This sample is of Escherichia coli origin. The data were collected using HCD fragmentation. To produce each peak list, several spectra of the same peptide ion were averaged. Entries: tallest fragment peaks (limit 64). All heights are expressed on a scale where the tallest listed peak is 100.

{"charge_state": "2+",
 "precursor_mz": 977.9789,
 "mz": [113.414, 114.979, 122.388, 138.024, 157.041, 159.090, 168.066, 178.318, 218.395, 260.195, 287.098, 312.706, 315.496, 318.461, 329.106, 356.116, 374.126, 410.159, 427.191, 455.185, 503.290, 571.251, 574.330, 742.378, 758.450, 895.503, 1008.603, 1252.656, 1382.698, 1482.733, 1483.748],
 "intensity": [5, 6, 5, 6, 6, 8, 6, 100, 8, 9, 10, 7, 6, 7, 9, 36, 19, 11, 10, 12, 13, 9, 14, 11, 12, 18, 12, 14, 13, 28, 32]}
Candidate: DGNSVTEEDIHALAGWLK
How sure: very strong, 99%
Mods: none; Chemical formula: C85H131N23O30; Intensity explained: 51%; Protein match: Aconitate hydratase A (acnA, P25516); Protein positions: 54-71; Residues whose order the peaks leave open: D1-N3, T6-E7, E8-D9, A12-L13, G15-W16, L17-K18
Peak annotations: W immonium at 159.09; y2 at 260.20; b3 at 287.10; b4-H2O at 356.12; b4 at 374.13; b5-H2O at 455.19; y4 at 503.29; y5 at 574.33; y7 at 758.45; y8 at 895.50; y9 at 1008.60; y11 at 1252.66; y13 at 1482.73; y13 isotope at 1483.75